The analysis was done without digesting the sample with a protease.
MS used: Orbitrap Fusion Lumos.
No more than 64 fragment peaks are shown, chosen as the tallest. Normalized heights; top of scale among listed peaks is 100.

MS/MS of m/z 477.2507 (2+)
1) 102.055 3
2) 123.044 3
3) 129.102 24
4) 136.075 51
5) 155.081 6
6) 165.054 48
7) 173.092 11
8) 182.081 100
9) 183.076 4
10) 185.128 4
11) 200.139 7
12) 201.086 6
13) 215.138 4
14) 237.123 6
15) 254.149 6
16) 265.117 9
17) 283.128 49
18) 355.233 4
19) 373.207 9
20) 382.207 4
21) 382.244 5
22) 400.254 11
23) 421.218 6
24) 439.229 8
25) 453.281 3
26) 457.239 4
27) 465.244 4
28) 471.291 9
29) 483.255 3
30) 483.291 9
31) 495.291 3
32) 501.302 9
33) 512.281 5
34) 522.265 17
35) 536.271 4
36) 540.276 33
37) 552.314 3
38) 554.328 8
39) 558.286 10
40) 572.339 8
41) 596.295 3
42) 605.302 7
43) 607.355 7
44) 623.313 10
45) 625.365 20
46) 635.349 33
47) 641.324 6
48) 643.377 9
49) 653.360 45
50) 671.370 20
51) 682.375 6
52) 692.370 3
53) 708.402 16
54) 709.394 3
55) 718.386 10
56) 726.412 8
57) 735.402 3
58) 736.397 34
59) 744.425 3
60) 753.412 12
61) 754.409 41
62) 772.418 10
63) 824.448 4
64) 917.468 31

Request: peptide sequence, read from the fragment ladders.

Precursor m/z = 477.2507, charge = 2+, neutral mass = 952.487 Da.

From a start of water plus a proton (19.018), the y ions read from the C-terminal end:
y1 182.081: +163.063 = Y
y2 283.128: +101.047 = T
y? 682.375: +399.247 = an unread stretch
y? 753.412: +71.037 = A
y? 824.448: +71.036 = A
What remains between the final y ion and the whole peptide (MH+)? 129.05 = E

b series, read from the N-terminus, beginning at a proton (1.007):
b2 201.086: +200.079 = a gap, perhaps A + E
b? 457.239: +256.153 = a gap, perhaps K + Q
b? 558.286: +101.047 = T
b? 671.370: +113.084 = L/I
b? 772.418: +101.048 = T
Delta (MH+ - H2O - last b): 163.07 = Y

Given the precursor mass, the b ion at 457.239 and the y ion at 682.375 break bonds that are 185.11 apart: a gap, perhaps G + K

Sequence with mass gaps: EAA<gap 185.11>TLTY. Mass does not tell L from I, so L stands for either.

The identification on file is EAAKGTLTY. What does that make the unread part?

185.11 Da is KG, whose residues add up to 185.116.
Peptide mass: 952.487 Da (calculated).

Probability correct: 0.99
Interpreted peaks:
102.055 a(1)
136.075 Imm-Y
173.092 a(2)
182.081 y(1)
183.076 b(2)-H2O
200.139 int AK
201.086 b(2)
215.138 int TL
265.117 y(2)-H2O
283.128 y(2)
373.207 int GTLT
382.207 b(4)-H2O
400.254 int KGTL
439.229 b(5)-H2O
457.239 b(5)
536.271 y(5)-H2O
540.276 b(6)-H2O
558.286 b(6)
643.377 a(7)
653.360 b(7)-H2O
671.370 b(7)
682.375 y(6)
735.402 y(7)-H2O
744.425 a(8)
753.412 y(7)
754.409 b(8)-H2O
772.418 b(8)
824.448 y(8)